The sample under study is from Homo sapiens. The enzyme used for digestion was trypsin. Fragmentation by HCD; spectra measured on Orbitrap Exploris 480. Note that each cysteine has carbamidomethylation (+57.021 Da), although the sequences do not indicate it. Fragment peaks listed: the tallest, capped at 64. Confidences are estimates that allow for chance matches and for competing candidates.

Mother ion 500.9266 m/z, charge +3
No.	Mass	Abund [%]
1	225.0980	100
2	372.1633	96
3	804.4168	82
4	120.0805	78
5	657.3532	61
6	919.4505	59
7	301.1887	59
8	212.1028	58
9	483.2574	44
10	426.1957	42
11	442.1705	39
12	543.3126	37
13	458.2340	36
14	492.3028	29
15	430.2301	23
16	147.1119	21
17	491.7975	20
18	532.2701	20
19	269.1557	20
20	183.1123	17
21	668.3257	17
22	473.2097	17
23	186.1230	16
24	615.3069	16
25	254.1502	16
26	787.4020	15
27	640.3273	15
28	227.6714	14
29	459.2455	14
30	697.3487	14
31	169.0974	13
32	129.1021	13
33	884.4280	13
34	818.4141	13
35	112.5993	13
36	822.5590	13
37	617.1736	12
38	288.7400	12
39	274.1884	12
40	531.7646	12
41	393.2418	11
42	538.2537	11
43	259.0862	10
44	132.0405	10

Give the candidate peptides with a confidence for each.
1) ISAPNVDFNLEGPK	confident

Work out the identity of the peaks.
imm. F = 120.08 | y1-H2O = 129.10 | y1 = 147.11 | int(AP) = 169.10 | b2-H2O = 183.11 | int(PN) = 212.10 | b3-H2O = 254.15 | y3 = 301.19 | int(PNVD) = 426.20 | y4 = 430.23 | b5 = 483.26 | y5 = 543.31 | y11^2 = 615.31 | y6-NH3 = 640.33 | y6 = 657.35 | b7 = 697.35 | y7-NH3 = 787.40 | y7 = 804.42 | y8 = 919.45

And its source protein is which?
Neuroblast differentiation-associated protein AHNAK (AHNAK, Q09666), residues 5447 to 5460.